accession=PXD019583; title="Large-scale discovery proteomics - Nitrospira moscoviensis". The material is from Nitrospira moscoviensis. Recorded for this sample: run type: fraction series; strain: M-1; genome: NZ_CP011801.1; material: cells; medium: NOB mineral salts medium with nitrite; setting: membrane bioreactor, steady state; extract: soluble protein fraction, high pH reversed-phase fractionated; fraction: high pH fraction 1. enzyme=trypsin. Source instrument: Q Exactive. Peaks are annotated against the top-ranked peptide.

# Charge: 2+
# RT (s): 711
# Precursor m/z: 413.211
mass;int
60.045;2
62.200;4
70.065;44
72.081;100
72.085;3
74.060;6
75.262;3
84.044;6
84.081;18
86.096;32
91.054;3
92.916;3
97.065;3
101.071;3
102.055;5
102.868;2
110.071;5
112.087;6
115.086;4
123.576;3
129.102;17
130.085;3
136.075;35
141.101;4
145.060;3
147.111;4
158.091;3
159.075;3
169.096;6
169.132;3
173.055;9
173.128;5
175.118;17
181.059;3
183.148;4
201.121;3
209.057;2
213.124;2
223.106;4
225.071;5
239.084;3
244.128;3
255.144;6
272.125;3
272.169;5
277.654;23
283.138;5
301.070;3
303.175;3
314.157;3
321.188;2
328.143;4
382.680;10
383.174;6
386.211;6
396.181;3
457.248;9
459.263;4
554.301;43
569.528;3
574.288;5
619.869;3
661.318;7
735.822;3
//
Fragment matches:
m/z 175.118: y1 +R
m/z 272.169: y2 +P
m/z 386.211: y3 +N
m/z 457.248: y4 +A
m/z 554.301: y5 +P
m/z 277.654: y5^2
m/z 173.055: b2 +DG
m/z 272.125: b3 +V
m/z 158.091: y1-NH3
m/z 255.144: y2-NH3
m/z 145.060: a2
m/z 244.128: a3
m/z 141.101: internal PA-CO
m/z 169.096: internal PA
m/z 283.138: internal PAN
m/z 70.065: immonium P
m/z 72.081: immonium V
m/z 112.087: immonium R-NH3
Ranking:
  DGVPANPR [99%]
Modified residues: none
Intensity explained: 53%
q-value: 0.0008
From protein: RNA polymerase subunit sigma-24 (NITMOv2_0454, A0A0K2G7H5)
Location: 58-65